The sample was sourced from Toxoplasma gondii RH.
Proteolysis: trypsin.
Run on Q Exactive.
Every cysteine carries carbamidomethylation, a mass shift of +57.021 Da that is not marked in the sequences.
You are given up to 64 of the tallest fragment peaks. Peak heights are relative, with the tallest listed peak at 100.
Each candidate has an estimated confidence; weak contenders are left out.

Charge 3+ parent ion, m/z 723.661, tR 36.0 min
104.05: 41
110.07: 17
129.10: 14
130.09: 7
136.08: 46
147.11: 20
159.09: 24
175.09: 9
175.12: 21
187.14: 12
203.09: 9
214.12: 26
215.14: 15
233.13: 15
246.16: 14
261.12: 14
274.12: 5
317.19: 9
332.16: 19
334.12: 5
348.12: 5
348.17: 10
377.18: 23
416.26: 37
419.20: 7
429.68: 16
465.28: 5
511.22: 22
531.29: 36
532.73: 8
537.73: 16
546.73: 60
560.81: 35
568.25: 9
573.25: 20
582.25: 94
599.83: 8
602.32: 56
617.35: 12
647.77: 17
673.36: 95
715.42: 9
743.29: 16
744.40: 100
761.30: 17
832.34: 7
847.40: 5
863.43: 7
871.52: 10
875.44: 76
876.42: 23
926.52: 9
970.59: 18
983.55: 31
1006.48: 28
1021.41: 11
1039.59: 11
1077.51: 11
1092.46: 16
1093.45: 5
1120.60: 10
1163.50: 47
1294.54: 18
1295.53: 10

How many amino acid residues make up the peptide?
Number of residues: 21.

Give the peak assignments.
- 175.12: y1 +R
- 246.16: y2 +A
- 317.19: y3 +A
- 416.26: y4 +V
- 531.29: y5 +D
- 602.32: y6 +A
- 673.36: y7 +A
- 744.40: y8 +A
- 875.44: y9 +M
- 1006.48: y10 +M
- 1077.51: y11 +A
- 761.30: b7
- 429.68: b8²⁺ +P
- 1021.41: b9 +Y
- 511.22: b9²⁺
- 1092.46: b10 +A
- 546.73: b10²⁺
- 1163.50: b11 +A
- 582.25: b11²⁺
- 1294.54: b12 +M
- 647.77: b12²⁺
- 743.29: b7-H2O
- 537.73: b10-H2O²⁺
- 573.25: b11-H2O²⁺
- 175.09: int AM-CO
- 203.09: int AM
- 214.12: int AAA
- 233.13: int PY-CO
- 261.12: int PY
- 274.12: int AAM
- 332.16: int PYA
- 334.12: int AMM
- 104.05: imm M
- 136.08: imm Y

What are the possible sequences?
ADRDESSPYAAMMAAADVAAR (confident)

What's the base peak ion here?
m/z 744.40 represents y8, namely the last 8 residues (AAADVAAR), charge 1+.

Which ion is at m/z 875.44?
Identity of m/z 875.44: y9 - the last 9 residues (MAAADVAAR), charge 1+.

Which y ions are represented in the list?
y1, y2, y3, y4, y5, y6, y7, y8, y9, y10 and y11.

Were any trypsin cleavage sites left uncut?
1 left uncut: after R3.